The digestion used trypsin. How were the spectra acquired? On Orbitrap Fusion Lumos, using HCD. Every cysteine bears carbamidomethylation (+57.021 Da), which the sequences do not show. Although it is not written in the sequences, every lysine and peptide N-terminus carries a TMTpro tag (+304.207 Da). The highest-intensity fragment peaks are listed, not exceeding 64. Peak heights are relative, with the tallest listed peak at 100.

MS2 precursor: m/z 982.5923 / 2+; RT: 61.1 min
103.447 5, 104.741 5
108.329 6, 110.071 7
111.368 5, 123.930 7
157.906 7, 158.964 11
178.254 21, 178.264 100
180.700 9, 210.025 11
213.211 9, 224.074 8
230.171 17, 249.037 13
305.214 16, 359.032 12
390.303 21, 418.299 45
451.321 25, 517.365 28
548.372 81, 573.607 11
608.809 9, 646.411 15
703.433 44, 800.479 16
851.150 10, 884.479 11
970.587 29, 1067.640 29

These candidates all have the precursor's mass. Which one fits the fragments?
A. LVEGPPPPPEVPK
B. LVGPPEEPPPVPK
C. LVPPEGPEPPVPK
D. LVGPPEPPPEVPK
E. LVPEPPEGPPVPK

A, sequence LVEGPPPPPEVPK. Matches among the b and y ions: 9 for A, 5 for B, 6 for C, 6 for D and 4 for E.

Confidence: secure, 99%
Marked peaks:
cleaved tag	305.214
a1	390.303
b1	418.299
y1	451.321
b2	517.365
y2	548.372
b3	646.411
b4	703.433
b5	800.479
y6	970.587
y7	1067.640